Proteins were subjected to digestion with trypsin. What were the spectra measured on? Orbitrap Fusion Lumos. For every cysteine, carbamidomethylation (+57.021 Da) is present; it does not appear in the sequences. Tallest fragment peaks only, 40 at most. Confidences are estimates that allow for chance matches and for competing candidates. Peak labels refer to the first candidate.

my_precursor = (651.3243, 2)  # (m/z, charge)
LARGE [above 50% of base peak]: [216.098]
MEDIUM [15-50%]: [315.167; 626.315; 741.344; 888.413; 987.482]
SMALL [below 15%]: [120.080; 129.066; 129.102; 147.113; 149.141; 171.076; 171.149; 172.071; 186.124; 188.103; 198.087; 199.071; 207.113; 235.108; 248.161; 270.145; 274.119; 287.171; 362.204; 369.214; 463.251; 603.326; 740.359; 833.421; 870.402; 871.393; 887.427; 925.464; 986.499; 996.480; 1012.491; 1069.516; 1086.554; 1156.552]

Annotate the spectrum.
120.08 → F immonium
129.10 → y1-H2O
147.11 → y1
188.10 → a2
198.09 → b2-H2O
199.07 → b2-NH3
216.10 → b2
248.16 → y2
287.17 → a3
315.17 → b3
362.20 → y3
463.25 → y4
626.32 → y5
741.34 → y6
870.40 → y7-H2O
871.39 → y7-NH3
888.41 → y7
987.48 → y8
1069.52 → y9-NH3
1086.55 → y9

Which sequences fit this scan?
1. TNVVFN(deam)YTNTK: high

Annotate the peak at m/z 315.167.
m/z 315.167: b3, the first 3 residues (TNV), charge 1+.

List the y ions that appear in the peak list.
y1, y2, y3, y4, y5, y6, y7, y8 and y9.

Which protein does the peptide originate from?
SusC-like TonB-dependent receptor (Fjoh_0403, A5FMY7), residues 376 to 386.